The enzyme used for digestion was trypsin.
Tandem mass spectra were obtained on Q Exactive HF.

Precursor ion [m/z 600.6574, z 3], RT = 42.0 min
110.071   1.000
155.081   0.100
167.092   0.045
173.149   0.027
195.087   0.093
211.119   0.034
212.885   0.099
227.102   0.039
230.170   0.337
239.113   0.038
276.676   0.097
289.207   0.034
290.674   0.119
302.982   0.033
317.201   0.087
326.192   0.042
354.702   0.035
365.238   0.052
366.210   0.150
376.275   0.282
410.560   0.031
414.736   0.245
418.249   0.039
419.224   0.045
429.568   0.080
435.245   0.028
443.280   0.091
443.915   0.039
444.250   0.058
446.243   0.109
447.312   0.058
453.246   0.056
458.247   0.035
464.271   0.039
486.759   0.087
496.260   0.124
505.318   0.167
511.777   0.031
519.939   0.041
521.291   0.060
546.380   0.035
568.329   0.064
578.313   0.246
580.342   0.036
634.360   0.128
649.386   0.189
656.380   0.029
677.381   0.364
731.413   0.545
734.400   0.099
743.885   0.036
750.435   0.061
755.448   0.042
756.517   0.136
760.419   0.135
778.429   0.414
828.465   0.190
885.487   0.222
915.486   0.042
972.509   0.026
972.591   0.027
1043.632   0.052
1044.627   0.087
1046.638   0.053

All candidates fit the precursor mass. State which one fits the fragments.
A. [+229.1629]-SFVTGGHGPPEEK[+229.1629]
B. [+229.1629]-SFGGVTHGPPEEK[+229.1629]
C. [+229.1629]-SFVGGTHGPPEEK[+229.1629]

B: [+229.1629]-SFGGVTHGPPEEK[+229.1629]. Matched b and y ions stand at 16 for A, 19 for B and 17 for C.

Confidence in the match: 99%
Ions assigned: 110.07: imm. H, 731.41: y4, 778.43: b6, 677.38: b5, 230.17: intact tag, 376.28: y1, 578.31: b4, 414.74: y5(2+), 885.49: y6, 828.47: y5, 649.39: a5, 505.32: y2, 366.21: y4(2+), 760.42: b6-H2O, 634.36: y3, 155.08: int. GP, 195.09: int. HG, 317.20: b1, 486.76: b8(2+), 750.44: a6, 521.29: b3, 167.09: int. HG-CO, 915.49: b7, 227.10: int. PE, 464.27: b2, 239.11: int. TH, 458.25: b7(2+), 289.21: a1, 211.12: int. TH-CO, 511.78: y7(2+), 972.51: b8
Likely interfering peptide: [+229.1629]-SEPIVAK[+229.1629], 2+, precursor 601.38. Ions: 446.24: b2, 447.31: y2, 546.38: y3, 656.38: b4, 755.45: b5, 756.52: y5